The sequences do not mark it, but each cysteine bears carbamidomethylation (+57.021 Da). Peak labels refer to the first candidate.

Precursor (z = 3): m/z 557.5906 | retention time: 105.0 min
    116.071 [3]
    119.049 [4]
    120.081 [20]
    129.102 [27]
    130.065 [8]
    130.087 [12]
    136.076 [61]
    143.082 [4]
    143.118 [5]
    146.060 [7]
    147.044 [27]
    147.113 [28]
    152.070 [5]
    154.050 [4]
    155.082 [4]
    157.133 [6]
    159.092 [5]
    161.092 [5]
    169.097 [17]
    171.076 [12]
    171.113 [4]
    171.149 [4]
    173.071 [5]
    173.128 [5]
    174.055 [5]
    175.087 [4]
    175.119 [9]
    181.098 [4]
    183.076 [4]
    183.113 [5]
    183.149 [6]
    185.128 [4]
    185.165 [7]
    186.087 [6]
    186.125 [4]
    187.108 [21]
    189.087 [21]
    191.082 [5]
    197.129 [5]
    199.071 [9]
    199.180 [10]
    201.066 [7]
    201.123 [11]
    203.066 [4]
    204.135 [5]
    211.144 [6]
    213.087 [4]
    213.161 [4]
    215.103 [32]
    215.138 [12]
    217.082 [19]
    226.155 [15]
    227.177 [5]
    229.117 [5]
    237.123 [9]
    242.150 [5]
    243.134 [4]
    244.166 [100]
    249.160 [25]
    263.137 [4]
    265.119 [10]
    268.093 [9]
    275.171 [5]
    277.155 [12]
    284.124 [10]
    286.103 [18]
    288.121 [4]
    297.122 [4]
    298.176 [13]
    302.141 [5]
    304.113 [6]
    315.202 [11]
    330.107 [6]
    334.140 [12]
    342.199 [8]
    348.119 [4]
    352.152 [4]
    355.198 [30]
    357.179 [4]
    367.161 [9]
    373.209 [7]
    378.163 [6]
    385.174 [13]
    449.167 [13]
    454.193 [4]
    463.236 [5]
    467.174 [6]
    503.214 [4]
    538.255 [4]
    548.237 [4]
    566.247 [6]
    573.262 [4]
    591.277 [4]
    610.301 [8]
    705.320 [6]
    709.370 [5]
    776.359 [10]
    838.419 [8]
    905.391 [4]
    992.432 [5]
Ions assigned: y1 at 147.11, y2 at 244.17, y3 at 373.21, y3(2+) at 187.11, y4 at 591.28, y5 at 705.32, y6 at 776.36, y8 at 992.43, b2 at 215.10, b5 at 566.25, y1-18 at 129.10, y1-17 at 130.09, y2-18 at 226.16, y3-18 at 355.20, y4-18 at 573.26, b3-18 at 284.12, b4-18 at 385.17, b5-18 at 548.24, a5 at 538.26, internal-DST-18 at 286.10, internal-SEA at 288.12, internal-DST at 304.11, internal-STY-18 at 334.14, internal-STY at 352.15, immonium Y at 136.08, immonium W at 159.09
Best candidate: VDSTYLSEANW[Dioxidation]EPK 90%
Modifications: dioxidation on W11
Elemental formula: C73H107N17O28
Theoretical neutral mass: 1669.7471 Da
Bonds covered: 9 of 13
Species: Caenorhabditis elegans
Order not fixed by the main ion series: V1-D2, S3-Y5, S7-E8

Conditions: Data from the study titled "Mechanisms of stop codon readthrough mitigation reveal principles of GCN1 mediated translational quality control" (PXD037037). Species listed for the study: Caenorhabditis elegans and Homo sapiens. Cleavage enzyme: trypsin. Fragment spectra were generated by HCD and measured on Q Exactive HF.